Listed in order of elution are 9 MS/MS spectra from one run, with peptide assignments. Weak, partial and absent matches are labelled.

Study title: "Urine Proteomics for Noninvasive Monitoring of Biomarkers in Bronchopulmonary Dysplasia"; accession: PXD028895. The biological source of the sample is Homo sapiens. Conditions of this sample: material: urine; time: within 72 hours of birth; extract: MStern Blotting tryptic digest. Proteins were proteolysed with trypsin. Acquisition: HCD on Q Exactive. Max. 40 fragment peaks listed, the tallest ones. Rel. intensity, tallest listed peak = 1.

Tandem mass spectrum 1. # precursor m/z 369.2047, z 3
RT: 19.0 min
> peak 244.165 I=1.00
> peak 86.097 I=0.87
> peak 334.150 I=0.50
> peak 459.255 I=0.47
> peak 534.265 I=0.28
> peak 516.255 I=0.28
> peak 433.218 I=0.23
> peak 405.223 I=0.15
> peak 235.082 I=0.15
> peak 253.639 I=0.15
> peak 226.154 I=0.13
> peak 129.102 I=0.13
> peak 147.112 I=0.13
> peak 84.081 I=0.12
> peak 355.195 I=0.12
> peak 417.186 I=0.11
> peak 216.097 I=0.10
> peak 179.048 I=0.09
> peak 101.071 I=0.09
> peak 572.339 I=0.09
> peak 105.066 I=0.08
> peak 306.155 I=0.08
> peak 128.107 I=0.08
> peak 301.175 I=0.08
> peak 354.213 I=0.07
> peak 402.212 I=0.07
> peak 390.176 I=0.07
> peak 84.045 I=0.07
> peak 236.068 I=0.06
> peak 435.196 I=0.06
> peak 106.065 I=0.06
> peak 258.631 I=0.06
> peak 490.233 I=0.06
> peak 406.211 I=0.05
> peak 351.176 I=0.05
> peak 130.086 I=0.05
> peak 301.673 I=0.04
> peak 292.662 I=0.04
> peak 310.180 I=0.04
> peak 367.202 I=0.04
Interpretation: VN[-17.0265]HVTLSQPK
Confidence in the match: 70%
Other possibilities: none close
Identified fragments:
mz,ion
84.045,imm Q-NH3
84.081,imm K-NH3
86.097,imm L/I
101.071,imm Q
129.102,y1-H2O
130.086,y1-NH3
147.112,y1
216.097,internal SQ
226.154,y2-H2O
235.082,internal N[-17.0265]H
244.165,y2
258.631,b5-H2O^2
306.155,a3
334.150,b3
354.213,y3-H2O
355.195,y3-NH3
405.223,a4
433.218,b4
435.196,internal N[-17.0265]HVT
459.255,y4
516.255,b5-H2O
534.265,b5
572.339,y5

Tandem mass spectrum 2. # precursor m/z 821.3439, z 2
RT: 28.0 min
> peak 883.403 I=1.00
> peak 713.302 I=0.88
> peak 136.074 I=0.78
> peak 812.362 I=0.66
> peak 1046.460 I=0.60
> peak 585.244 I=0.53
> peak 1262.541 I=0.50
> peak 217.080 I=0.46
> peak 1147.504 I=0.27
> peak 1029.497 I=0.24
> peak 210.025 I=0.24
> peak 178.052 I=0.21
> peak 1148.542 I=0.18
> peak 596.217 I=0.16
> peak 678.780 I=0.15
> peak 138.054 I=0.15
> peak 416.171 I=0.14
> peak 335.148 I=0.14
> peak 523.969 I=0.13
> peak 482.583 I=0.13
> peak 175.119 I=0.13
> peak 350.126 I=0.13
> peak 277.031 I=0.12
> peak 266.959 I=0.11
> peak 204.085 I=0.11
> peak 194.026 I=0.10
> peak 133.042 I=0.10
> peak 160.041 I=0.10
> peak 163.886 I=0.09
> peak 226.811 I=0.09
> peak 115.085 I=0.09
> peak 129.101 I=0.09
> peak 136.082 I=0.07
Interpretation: TDYDTYAVQYSC[+57.0215]R
Confidence in the match: 99%
Other possibilities: none close
Identified fragments:
mz,ion
133.042,imm C(cam)
136.074,imm Y
175.119,y1
217.080,b2
335.148,y2
585.244,y4
596.217,b5
713.302,y5
812.362,y6
883.403,y7
1046.460,y8
1147.504,y9
1262.541,y10

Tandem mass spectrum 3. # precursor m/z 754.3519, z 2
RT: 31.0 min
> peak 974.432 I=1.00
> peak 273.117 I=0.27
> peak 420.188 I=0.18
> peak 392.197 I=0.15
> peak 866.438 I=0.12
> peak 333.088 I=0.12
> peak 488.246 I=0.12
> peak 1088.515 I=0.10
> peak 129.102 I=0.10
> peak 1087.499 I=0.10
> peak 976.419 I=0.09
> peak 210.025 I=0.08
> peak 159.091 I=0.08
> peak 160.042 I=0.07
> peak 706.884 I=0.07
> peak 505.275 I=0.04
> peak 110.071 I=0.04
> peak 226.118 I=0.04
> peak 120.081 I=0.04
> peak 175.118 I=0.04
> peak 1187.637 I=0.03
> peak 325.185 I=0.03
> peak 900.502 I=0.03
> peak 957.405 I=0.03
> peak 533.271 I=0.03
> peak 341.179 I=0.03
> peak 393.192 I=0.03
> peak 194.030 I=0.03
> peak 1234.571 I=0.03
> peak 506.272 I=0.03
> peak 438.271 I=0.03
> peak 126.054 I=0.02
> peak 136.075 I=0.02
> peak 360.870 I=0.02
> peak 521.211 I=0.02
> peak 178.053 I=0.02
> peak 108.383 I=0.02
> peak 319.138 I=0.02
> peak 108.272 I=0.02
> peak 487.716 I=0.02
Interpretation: TGNFIPLNEEGC[+57.0215]R isolated at M+1
Confidence in the match: 80%
Other possibilities: none close
Identified fragments:
mz,ion
120.081,imm F
175.118,y1
273.117,b3
319.138,internal GNF
325.185,internal PLN
420.188,b4
438.271,internal IPLN
487.716,y8^2
505.275,a5
521.211,y4
533.271,b5
957.405,y8-NH3
974.432,y8
1087.499,y9
1234.571,y10

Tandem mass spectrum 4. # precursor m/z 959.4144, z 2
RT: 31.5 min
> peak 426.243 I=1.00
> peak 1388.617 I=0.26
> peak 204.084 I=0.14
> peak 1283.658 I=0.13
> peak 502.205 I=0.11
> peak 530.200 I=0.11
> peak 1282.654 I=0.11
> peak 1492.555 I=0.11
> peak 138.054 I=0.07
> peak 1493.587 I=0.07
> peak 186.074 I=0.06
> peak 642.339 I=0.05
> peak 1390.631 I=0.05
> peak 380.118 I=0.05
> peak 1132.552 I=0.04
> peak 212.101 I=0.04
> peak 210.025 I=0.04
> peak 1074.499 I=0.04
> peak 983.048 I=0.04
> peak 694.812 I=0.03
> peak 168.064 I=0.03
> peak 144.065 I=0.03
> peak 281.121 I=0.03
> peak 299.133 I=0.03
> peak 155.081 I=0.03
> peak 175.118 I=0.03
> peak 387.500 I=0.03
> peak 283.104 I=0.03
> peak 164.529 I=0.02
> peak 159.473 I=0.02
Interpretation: PGGSC[+57.0215]APC[+57.0215]GGDLTFDPGPR
Confidence in the match: 90%
Other possibilities: none close
Identified fragments:
mz,ion
155.081,b2
175.118,y1
212.101,b3
281.121,b4-H2O
299.133,b4
426.243,y4
502.205,a6
530.200,b6
694.812,y13^2
1388.617,y13

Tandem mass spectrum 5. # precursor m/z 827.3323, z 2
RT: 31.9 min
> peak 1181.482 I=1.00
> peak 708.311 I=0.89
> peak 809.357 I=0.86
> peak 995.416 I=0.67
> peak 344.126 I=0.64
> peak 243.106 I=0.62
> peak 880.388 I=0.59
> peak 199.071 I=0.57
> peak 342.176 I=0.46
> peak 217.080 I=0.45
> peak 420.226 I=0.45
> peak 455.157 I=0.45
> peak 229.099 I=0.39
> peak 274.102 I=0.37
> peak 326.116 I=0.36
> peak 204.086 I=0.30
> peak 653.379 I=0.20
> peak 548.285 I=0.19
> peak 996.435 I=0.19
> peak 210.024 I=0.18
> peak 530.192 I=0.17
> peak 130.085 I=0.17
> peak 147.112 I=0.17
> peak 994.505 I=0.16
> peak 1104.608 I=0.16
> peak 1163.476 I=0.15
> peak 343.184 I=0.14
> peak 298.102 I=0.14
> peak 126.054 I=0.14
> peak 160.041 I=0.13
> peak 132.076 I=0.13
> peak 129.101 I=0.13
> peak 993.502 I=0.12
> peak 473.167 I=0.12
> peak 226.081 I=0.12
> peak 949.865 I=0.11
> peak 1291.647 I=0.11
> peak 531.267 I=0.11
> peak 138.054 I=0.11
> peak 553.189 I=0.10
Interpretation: C[+39.9949]ISEGEDATC[+57.0215]QC[+57.0215]LK
Confidence in the match: 70%
Other possibilities: none close
Identified fragments:
mz,ion
129.101,y1-H2O
130.085,y1-NH3
147.112,y1
199.071,internal SE-H2O
217.080,internal SE
229.099,a2
274.102,internal SEG
326.116,b3-H2O
344.126,b3
420.226,y3
455.157,b4-H2O
473.167,b4
530.192,b5
548.285,y4
708.311,y5
809.357,y6
880.388,y7
995.416,y8
1163.476,y10-H2O
1181.482,y10

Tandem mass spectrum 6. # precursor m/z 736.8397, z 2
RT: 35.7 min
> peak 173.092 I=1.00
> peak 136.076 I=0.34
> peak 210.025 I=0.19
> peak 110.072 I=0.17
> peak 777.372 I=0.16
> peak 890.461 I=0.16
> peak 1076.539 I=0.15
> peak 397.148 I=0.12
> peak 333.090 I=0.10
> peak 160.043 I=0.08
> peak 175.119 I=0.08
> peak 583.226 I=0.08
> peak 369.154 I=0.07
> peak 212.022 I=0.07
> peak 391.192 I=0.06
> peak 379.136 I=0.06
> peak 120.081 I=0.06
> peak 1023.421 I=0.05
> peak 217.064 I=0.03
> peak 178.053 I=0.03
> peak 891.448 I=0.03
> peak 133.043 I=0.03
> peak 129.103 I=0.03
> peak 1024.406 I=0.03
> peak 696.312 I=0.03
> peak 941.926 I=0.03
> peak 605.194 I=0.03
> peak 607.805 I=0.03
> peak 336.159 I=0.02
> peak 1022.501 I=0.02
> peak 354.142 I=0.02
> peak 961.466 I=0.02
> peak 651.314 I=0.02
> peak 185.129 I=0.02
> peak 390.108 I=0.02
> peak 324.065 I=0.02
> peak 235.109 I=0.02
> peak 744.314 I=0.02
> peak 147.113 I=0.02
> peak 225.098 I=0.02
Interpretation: [+43.0058]-ESHWIGLTDSER
Confidence in the match: 35%
Other possibilities: none close
Identified fragments:
mz,ion
110.072,imm H
175.119,y1
369.154,a3
379.136,b3-H2O
391.192,y3
397.148,b3
583.226,b4
696.312,b5
777.372,y7
890.461,y8
1076.539,y9

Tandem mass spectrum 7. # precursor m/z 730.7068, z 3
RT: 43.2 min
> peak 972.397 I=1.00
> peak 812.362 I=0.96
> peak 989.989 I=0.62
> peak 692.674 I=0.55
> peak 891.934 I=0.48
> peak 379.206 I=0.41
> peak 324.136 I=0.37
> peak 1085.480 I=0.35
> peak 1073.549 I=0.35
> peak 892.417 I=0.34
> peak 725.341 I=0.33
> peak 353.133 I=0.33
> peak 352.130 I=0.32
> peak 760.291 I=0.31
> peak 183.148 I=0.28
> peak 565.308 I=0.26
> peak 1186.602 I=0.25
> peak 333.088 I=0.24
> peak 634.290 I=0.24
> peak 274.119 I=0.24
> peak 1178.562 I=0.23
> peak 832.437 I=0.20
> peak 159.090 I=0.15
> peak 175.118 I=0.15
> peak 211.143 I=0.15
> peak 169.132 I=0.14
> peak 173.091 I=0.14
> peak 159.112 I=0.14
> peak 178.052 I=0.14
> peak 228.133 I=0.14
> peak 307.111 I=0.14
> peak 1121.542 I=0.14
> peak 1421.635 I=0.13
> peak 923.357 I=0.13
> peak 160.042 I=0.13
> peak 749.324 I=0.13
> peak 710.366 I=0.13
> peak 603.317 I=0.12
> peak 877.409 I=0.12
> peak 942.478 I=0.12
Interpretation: IPPVTFINEGPFKDC[+57.0215]QQAK isolated at M+1
Confidence in the match: 90%
Other possibilities: none close
Identified fragments:
mz,ion
183.148,a2
211.143,b2
634.290,y5
692.674,y18^3
749.324,y6
877.409,y7
891.934,y15^2
989.989,y17^2
1121.542,y9
1178.562,y10
1421.635,y12

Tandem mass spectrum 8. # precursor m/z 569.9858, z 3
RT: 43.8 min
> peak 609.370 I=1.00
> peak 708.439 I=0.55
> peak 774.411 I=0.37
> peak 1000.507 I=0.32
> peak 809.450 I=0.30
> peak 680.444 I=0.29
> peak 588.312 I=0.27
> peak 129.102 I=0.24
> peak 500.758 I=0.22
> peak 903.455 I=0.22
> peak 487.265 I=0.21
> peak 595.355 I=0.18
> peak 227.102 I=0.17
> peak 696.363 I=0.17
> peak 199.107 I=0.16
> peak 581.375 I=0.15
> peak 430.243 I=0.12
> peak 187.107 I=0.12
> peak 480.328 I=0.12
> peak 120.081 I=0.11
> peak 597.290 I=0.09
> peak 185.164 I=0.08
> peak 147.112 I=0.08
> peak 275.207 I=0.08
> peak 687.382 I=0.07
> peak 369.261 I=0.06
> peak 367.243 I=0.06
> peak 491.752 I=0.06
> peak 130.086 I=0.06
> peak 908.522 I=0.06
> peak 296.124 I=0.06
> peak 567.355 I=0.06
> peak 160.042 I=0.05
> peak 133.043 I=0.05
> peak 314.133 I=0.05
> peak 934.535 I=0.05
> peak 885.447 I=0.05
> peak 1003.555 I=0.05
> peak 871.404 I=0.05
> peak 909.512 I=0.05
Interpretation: RPILEVPESVTGPWK
Confidence in the match: 99%
Other possibilities: none close
Identified fragments:
mz,ion
129.102,y1-H2O
130.086,y1-NH3
147.112,y1
187.107,internal SV
199.107,internal PE-CO
227.102,internal PE
296.124,internal PES-H2O
314.133,internal PES
367.243,b3
430.243,y3
480.328,b4
487.265,y4
491.752,y9-H2O^2
500.758,y9^2
581.375,a5
588.312,y5
609.370,b5
680.444,a6
687.382,y6
708.439,b6
774.411,y7
885.447,y8-H2O
903.455,y8
934.535,b8
1000.507,y9
1003.555,b9-H2O

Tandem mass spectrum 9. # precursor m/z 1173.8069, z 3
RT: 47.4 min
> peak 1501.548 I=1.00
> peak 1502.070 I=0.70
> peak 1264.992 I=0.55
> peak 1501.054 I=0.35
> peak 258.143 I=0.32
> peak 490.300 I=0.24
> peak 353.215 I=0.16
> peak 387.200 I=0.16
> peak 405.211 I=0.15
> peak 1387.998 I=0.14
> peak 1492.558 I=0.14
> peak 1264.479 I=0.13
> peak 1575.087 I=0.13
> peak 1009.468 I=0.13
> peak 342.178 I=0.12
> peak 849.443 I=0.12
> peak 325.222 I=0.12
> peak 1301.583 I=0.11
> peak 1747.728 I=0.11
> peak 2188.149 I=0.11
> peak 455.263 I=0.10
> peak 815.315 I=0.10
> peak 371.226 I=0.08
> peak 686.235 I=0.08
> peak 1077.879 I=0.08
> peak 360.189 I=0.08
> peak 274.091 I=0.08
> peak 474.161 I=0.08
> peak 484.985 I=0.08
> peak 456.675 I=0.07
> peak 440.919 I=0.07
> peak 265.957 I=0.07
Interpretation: GLSLFPESC[+57.0215]PDFC[+57.0215]C[+57.0215]GTC[+57.0215]DDQYC[+57.0215]C[+57.0215]SDVLKK isolated at M+1
Confidence in the match: 70%
Other possibilities: none close
Identified fragments:
mz,ion
258.143,b3
353.215,b4-H2O
371.226,b4
474.161,internal PESC[+57.0215]
686.235,internal PESC[+57.0215]PD
849.443,y7
1009.468,y8
1264.479,y20^2
1387.998,y22^2
1501.054,y24^2
1501.548,y24^2 isotope